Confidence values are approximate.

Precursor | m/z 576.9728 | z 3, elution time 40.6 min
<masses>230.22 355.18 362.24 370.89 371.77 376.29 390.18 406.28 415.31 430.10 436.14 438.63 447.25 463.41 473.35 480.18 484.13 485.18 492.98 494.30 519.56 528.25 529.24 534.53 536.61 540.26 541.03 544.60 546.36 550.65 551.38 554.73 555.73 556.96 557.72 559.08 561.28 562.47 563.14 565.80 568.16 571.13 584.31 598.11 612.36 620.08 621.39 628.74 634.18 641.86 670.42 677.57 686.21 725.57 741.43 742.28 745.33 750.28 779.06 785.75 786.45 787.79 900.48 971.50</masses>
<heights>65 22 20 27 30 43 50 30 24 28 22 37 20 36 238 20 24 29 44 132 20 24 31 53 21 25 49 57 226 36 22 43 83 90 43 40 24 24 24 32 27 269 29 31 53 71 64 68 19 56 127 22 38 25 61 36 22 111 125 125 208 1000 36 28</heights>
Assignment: (+229.16)-C(+57.02)GHC(+57.02)NQ(+0.98)LRPK(+229.16)
Est. probability: 50%
Could also be: (+229.16)-C(+57.02)GHC(+57.02)N(+0.98)QLRPK(+229.16), probability 40%
From protein: Ubiquitin-60S ribosomal protein L40 (PAPYR_2168, A0ABQ8UVH7)
Residues: 115-124
Observed mass: 1727.897 Da
What each peak is (best match): {"y1": 376.29, "y2": 473.35, "y8 2+": 641.86, "y9 2+": 670.42, "b1": 390.18, "b2": 447.25, "b3": 584.31, "b6 2+": 494.30, "a1": 362.24, "prec-H2O 3+": 571.13}

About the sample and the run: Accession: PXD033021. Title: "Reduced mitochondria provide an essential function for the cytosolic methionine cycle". Taxonomy: Paratrimastix pyriformis. Sample details: material: cells; tmt channels: differential centrifugation subcellular fractions (LOPIT). Proteolysis was carried out with trypsin. Which instrument and fragmentation? Orbitrap Fusion and CID. Fragments were measured at unit resolution, so match them within 0.5 m/z.